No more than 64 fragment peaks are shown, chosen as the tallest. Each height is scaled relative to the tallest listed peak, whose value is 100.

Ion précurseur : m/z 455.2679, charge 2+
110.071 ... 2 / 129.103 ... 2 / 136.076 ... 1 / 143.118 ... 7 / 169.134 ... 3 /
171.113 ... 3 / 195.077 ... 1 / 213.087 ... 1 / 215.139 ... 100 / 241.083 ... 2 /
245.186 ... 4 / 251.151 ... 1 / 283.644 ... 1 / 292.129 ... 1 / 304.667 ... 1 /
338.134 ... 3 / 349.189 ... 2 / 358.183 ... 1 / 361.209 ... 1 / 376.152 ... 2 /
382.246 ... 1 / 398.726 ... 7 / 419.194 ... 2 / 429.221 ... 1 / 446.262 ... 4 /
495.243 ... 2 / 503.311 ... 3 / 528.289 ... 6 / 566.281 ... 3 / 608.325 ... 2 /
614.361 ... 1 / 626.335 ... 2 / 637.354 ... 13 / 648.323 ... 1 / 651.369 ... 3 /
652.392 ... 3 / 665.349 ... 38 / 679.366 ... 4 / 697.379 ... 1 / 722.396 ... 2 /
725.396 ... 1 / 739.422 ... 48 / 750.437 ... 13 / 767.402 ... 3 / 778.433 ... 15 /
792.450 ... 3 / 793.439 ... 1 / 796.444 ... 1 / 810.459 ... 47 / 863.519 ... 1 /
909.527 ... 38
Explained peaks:
mz,ion
110.071,imm(H)
143.118,a2
171.113,b2
245.186,y2
251.151,internal-HL
358.183,internal-SNR
361.209,y6-H2O^2
382.246,y3
429.221,internal-ASNR
446.262,parent-H2O^2
495.243,internal-SNRH
528.289,b5
637.354,a6
648.323,b6-NH3
652.392,y5
665.349,b6
722.396,y6-NH3
739.422,y6
750.437,a7
778.433,b7
792.450,y7-H2O
793.439,y7-NH3
810.459,y7
909.527,parent
Candidate peptides:
* VASNRHLL (high)
Mass error: +2.2 ppm | Explained intensity: 62% | Backbone bonds with an ion: 6 of 7 | From protein: Dual specificity protein phosphatase 14 (DUSP14, O95147) | Organism: Homo sapiens | Order taken from the database: N4-R5

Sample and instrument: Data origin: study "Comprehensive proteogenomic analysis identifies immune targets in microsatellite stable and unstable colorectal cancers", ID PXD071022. Source species: Homo sapiens. Recorded for this sample: material: primary tumor tissue (colon); clinical group: colorectal signet ring cell carcinoma; extract: HLA class I peptides (W6/32 immunoprecipitation). Proteolytic digestion was not part of the sample preparation. Acquisition instrument: Orbitrap Ascend.